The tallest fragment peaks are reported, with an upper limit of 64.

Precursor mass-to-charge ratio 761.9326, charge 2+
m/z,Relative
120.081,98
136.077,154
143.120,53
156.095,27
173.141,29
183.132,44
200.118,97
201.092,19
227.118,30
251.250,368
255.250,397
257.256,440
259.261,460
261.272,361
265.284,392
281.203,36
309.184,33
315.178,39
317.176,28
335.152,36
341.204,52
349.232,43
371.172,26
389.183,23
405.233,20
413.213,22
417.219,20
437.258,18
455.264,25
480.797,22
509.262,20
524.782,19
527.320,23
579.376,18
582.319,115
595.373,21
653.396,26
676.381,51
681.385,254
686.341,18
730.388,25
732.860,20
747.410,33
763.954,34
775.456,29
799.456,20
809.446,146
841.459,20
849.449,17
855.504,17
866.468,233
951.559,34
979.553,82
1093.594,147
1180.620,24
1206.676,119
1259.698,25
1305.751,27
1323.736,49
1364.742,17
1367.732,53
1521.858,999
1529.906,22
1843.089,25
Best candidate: (+304.21)-NYVQGINLVQA (prob. 99%)
Modified residues: a TMTpro tag on the N-terminus
Monoisotopic mass: 1521.8476 Da
Mass error: +2.0 ppm
Matched intensity: 23%
Bond coverage: 8 of 10
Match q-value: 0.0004
Order taken from the database: N1-Y2, Q10-A11
Peak assignments:
  582.319 b2
  681.385 b3
  809.446 b4
  866.468 b5
  979.553 b6
  1093.594 b7
  1206.676 b8
  1305.751 b9
  849.449 b5-NH3
  653.396 a3
  951.559 a6
  413.213 QGIN internal
  455.264 NLVQ internal
  136.077 imm Y

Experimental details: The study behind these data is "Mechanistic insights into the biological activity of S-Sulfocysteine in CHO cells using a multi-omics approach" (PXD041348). Sample source (organism): Cricetulus griseus. The sample: run type: fraction series; strain: CHO-K1 GS; material: cells; extract: tryptic peptides, high pH reversed-phase fraction; fraction: fraction 3. Cleaved with trypsin. The instrument was timsTOF Pro.